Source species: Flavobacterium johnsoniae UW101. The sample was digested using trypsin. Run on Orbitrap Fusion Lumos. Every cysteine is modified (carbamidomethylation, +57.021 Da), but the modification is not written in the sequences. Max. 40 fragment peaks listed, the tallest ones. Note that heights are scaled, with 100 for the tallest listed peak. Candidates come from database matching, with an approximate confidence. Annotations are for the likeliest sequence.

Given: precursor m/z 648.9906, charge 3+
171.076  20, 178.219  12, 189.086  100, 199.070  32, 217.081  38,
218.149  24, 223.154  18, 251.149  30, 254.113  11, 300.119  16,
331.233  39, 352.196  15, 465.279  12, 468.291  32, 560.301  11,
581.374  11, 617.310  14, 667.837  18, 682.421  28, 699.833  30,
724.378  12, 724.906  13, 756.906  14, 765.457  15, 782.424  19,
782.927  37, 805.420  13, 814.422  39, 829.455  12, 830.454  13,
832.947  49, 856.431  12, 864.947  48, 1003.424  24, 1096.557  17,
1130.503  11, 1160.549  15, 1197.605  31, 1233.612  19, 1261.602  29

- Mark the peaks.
  - 218.149: y2
- 331.233: y3
- 468.291: y4
- 581.374: y5
- 682.421: y6
- 829.455: y7
- 756.906: y13(2+)
- 814.422: y14(2+)
- 864.947: y15(2+)
- 217.081: b2
- 1003.424: b9
- 765.457: y7-CH4SO
- 724.906: y13-CH4SO(2+)
- 782.424: y14-CH4SO(2+)
- 805.420: y14-H2O(2+)
- 832.947: y15-CH4SO(2+)
- 856.431: y15-NH3(2+)
- 199.070: b2-H2O
- 300.119: b3-H2O
- 189.086: a2
- 223.154: int IH-CO
- 251.149: int IH
- 352.196: int TIH
- 465.279: int TIHL
- 830.454: y7 13C

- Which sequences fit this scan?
  DTTDEDRVALM(ox)TIHLAK
Assignment confidence: 0.99

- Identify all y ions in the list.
  y2, y3, y4, y5, y6, y7, y13, y14 and y15.

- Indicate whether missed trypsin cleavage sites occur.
  The number of missed sites is 1: after R7.

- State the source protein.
  DNA 3'-5' helicase (Fjoh_2924, A5FFS5), residues 556 to 572.